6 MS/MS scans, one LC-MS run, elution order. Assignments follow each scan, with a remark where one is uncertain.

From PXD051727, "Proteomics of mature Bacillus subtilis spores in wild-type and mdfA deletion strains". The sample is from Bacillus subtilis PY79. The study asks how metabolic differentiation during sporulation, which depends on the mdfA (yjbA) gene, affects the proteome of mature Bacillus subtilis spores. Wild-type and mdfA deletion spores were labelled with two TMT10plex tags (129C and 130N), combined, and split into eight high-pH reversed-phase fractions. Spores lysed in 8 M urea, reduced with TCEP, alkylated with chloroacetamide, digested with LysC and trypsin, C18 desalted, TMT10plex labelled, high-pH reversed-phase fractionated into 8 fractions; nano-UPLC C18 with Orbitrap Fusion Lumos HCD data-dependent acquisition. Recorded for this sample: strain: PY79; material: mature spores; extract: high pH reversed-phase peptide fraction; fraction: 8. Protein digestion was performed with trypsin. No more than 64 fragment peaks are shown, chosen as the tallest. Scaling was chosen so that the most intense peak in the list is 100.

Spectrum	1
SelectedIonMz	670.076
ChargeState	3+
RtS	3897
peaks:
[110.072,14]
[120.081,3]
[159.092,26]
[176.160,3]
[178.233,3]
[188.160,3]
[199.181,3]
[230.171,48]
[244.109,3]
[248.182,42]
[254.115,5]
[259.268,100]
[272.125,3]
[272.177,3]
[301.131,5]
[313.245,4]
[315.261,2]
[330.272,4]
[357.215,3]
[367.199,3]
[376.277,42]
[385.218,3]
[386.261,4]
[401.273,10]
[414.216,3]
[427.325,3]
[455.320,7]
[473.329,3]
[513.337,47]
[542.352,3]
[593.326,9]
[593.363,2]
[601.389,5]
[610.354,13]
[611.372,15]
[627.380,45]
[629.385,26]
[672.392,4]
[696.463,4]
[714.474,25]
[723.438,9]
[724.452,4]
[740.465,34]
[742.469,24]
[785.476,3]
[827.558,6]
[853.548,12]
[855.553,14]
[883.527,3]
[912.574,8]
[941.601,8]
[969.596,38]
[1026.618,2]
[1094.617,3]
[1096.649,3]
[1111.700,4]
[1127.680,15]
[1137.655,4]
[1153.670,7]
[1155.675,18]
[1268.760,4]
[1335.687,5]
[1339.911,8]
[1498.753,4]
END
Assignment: K[TMT6plex]PSSILGGWIINHK[TMT6plex] - 90% or [TMT6plex]-KPSSILGGWIINHK[TMT6plex] - 5%
Elemental formula: C88[13C]8H156N22[15N]2O22
Backbone bonds with an ion: 12 of 13
Species: Bacillus subtilis
Residues the ladder does not order: K1-P2
Peak assignments (first sequence): [(110.07, "H immonium"), (159.09, "W immonium"), (230.17, "intact tag"), (244.11, "int(GW)"), (254.12, "int(PSS-H2O)"), (272.13, "int(PSS)"), (301.13, "int(GGW)"), (330.27, "a1"), (376.28, "y1"), (414.22, "int(LGGW)"), (427.33, "a2"), (455.32, "b2"), (513.34, "y2"), (542.35, "b3"), (601.39, "a4"), (610.35, "y3-NH3"), (611.37, "b4-H2O"), (627.38, "y3"), (629.39, "b4"), (714.47, "a5"), (723.44, "y4-NH3"), (724.45, "b5-H2O"), (740.47, "y4"), (742.47, "b5"), (827.56, "a6"), (853.55, "y5"), (855.55, "b6"), (912.57, "b7"), (941.60, "a8"), (969.60, "b8"), (1096.65, "y7"), (1127.68, "a9"), (1153.67, "y8"), (1155.68, "b9"), (1268.76, "b10")]

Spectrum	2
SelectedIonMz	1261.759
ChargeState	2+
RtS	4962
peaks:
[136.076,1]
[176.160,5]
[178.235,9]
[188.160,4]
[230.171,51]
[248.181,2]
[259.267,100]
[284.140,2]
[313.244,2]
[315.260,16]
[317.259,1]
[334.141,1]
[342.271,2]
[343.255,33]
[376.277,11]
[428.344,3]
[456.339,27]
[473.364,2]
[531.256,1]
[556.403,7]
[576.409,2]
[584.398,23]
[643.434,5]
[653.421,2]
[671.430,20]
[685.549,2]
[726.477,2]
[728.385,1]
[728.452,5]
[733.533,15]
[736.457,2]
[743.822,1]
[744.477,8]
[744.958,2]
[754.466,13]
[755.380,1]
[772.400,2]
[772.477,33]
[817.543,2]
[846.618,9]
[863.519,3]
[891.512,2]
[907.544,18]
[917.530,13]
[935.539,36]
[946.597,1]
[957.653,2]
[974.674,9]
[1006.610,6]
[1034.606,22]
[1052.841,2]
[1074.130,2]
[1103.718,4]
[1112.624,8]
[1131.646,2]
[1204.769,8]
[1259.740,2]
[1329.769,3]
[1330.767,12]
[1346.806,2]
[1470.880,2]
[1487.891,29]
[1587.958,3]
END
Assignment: [TMT6plex]-LLQSTYVPWTEQLK[TMT6plex]K[TMT6plex] isolated at M+1 - 99%
Elemental formula: C110[13C]12H196N23[15N]3O30
Backbone bonds with an ion: 13 of 14
Species: Bacillus subtilis
Residues the ladder does not order: P8-W9
Peak assignments: [(136.08, "Y immonium"), (230.17, "intact tag"), (284.14, "int(PW)"), (315.26, "a1"), (343.26, "b1"), (376.28, "y1"), (428.34, "a2"), (456.34, "b2"), (556.40, "a3"), (584.40, "b3"), (643.43, "a4"), (653.42, "b4-H2O"), (671.43, "b4"), (728.45, "int(EQLK[TMT6plex])"), (733.53, "y2"), (744.48, "a5"), (754.47, "b5-H2O"), (772.48, "b5"), (846.62, "y3"), (907.54, "a6"), (917.53, "b6-H2O"), (935.54, "b6"), (957.65, "y4-NH3"), (974.67, "y4"), (1006.61, "a7"), (1034.61, "b7"), (1103.72, "y5"), (1204.77, "y6"), (1470.88, "y8-NH3"), (1487.89, "y8")]

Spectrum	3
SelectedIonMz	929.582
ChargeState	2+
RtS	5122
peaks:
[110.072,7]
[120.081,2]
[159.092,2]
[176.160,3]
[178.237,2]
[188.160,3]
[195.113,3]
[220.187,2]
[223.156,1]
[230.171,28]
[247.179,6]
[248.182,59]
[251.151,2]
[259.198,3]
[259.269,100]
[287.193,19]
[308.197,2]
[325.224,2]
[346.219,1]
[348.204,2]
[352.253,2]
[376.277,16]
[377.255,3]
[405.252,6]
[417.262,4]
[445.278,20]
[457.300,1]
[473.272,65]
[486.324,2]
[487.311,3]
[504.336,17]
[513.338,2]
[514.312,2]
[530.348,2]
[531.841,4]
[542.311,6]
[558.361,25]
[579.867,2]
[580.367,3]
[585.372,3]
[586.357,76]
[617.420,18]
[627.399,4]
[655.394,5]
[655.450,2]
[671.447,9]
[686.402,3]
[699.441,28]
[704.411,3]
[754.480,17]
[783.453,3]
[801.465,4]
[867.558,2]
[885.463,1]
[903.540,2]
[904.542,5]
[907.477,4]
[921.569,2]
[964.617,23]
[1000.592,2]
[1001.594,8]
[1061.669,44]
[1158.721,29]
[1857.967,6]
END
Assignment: [TMT6plex]-GWLIPPPLHLQK[TMT6plex] isolated at M+1 - 99%
Elemental formula: C85[13C]8H147N19[15N]2O18
Backbone bonds with an ion: 11 of 11
Species: Bacillus subtilis
Residues the ladder does not order: none
Peak assignments: [(110.07, "H immonium"), (159.09, "W immonium"), (195.11, "int(PP)"), (223.16, "int(LH-CO)"), (230.17, "intact tag"), (251.15, "int(LH)"), (259.20, "a1"), (287.19, "b1"), (308.20, "int(IPP)"), (348.20, "int(PLH)"), (376.28, "y1"), (405.25, "int(IPPP)"), (445.28, "a2"), (473.27, "b2"), (486.32, "y2-H2O"), (487.31, "y2-NH3"), (504.34, "y2"), (542.31, "int(PPPLH)"), (558.36, "a3"), (579.87, "y8^2+"), (580.37, "y8^2+ M+1"), (586.36, "b3"), (617.42, "y3"), (655.39, "int(PPPLHL)"), (671.45, "a4"), (686.40, "int(PPLHLQ)"), (699.44, "b4"), (754.48, "y4"), (867.56, "y5"), (964.62, "y6"), (1061.67, "y7"), (1158.72, "y8")]

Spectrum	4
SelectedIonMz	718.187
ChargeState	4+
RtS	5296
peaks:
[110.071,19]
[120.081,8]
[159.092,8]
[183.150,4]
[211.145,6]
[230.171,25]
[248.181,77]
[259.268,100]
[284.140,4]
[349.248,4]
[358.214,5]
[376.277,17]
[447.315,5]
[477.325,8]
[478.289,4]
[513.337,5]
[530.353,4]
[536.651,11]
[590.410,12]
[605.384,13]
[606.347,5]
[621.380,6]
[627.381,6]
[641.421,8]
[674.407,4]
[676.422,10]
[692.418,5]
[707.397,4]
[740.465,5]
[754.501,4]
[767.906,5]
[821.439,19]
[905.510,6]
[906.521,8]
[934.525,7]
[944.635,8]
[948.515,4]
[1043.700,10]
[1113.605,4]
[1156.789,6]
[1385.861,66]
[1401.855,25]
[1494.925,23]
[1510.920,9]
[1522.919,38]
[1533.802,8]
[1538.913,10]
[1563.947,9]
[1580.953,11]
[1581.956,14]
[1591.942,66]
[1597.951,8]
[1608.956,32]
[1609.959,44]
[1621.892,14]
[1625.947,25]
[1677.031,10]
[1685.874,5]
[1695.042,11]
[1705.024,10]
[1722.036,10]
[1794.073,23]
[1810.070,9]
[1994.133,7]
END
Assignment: [TMT6plex]-K[TMT6plex]FPLVLGGDH[Oxidation]SIAIGTLAGTAK[TMT6plex] - 60% or something else - 40%
Peak assignments: [(110.07, "H immonium"), (120.08, "F immonium"), (230.17, "intact tag"), (358.21, "int(FPL)"), (376.28, "y1"), (447.32, "y2"), (530.35, "y3-H2O"), (605.38, "y4"), (676.42, "y5"), (905.51, "y17-NH3^2+"), (944.64, "b4"), (1043.70, "b5"), (1156.79, "b6"), (1385.86, "b9"), (1510.92, "a10"), (1538.91, "b10"), (1597.95, "a11"), (1625.95, "b11"), (1810.07, "b13")]

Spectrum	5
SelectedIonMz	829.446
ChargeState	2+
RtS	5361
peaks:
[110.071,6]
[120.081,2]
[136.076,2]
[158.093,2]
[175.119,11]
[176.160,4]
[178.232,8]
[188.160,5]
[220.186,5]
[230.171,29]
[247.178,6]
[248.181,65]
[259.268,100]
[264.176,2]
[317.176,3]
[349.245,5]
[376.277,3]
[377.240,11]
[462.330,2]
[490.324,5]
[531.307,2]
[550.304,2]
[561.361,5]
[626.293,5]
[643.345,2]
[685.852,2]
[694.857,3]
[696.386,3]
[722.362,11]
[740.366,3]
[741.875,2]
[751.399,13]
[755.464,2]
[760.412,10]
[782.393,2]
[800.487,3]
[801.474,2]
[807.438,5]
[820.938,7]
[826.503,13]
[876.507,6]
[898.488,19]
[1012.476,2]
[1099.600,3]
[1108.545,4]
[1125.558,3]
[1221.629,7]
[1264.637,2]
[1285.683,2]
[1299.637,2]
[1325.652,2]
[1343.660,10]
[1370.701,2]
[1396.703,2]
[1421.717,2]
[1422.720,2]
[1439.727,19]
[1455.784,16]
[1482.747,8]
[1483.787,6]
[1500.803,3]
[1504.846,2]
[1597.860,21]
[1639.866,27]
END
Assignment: [TMT6plex]-FLALSDQTWGLR with a sodium ion in place of a proton (+21.982 Da) (unlocalised) - 90%
Species: Bacillus subtilis
Peak assignments: [(120.08, "F immonium"), (158.09, "y1-NH3"), (175.12, "y1"), (230.17, "intact tag"), (349.25, "a1"), (377.24, "b1"), (462.33, "a2"), (490.32, "b2"), (531.31, "y4"), (561.36, "b3"), (760.41, "y6"), (820.94, "p-NH3^2+"), (898.49, "b6"), (1264.64, "y11-NH3"), (1370.70, "b10"), (1455.78, "a11"), (1483.79, "b11")]

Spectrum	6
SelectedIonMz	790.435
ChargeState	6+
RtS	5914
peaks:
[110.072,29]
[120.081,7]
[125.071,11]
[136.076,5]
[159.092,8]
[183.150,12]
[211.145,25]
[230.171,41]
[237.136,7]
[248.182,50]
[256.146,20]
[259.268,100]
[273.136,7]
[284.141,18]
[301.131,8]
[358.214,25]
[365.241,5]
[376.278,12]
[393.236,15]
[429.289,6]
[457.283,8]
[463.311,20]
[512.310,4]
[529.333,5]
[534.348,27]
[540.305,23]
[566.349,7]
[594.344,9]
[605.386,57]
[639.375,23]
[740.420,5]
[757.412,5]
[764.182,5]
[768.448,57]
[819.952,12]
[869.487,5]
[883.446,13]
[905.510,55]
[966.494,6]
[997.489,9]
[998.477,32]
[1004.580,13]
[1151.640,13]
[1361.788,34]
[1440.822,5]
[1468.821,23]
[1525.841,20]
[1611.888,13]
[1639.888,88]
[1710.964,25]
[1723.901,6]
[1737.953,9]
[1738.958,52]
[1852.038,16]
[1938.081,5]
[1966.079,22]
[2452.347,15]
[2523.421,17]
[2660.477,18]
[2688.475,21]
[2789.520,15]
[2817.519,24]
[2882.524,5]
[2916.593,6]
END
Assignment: [TMT6plex]-YFVEN[Deamidated]DIK[TMT6plex]GTVINMSSVHEK[TMT6plex]IPWPLFVHYAASK[TMT6plex] - 98%
Elemental formula: C211[13C]16H346N46[15N]4O57S
Backbone bonds with an ion: 16 of 32
Species: Bacillus subtilis
Residues the ladder does not order: E4-N5, I7-K8, T10-W23, P24-L25
Peak assignments: [(110.07, "H immonium"), (120.08, "F immonium"), (136.08, "Y immonium"), (159.09, "W immonium"), (230.17, "intact tag"), (358.21, "int(PLF)"), (365.24, "a1"), (376.28, "y1"), (393.24, "b1"), (457.28, "int(PLFV)"), (463.31, "y2"), (512.31, "a2"), (534.35, "y3"), (540.31, "b2"), (594.34, "int(PLFVH)"), (605.39, "y4"), (639.38, "b3"), (740.42, "int(PWPLFV)"), (757.41, "int(PLFVHY)"), (768.45, "y5"), (883.45, "b5"), (905.51, "y6"), (998.48, "b6"), (1004.58, "y7"), (1151.64, "y8"), (1361.79, "y10"), (1440.82, "a8"), (1468.82, "b8"), (1525.84, "b9")]